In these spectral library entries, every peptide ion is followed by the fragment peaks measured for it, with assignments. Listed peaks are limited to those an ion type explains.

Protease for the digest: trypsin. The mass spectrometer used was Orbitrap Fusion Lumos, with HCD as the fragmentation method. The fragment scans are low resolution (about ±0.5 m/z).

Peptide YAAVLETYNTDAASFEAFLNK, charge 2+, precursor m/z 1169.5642
235.07 548 b2
261.05 159 y2
306.13 999 b3
374.21 303 y3
377.20 288 a4
405.22 335 b4
500.34 122 b5-H2O
518.25 139 b5
521.29 368 y4
575.38 120 y5-NH3
592.44 316 y5
647.30 197 b6
720.46 175 a7
721.38 377 y6
868.52 240 y7
955.54 337 y8
956.54 156 y8 isotope
1026.69 272 y9
1097.50 288 y10
1098.68 134 y10 isotope
1212.62 382 y11
1213.61 109 y11 isotope
1313.75 364 y12
1314.71 162 y12 isotope
1427.75 599 y13
1428.73 330 y13 isotope
1590.83 520 y14
1591.85 278 y14 isotope
1691.86 556 y15
1692.84 289 y15 isotope
1820.94 591 y16
1821.99 503 y16 isotope
1916.94 175 y17-NH3
1934.15 444 y17
1935.09 175 y17 isotope
P(correct): 99%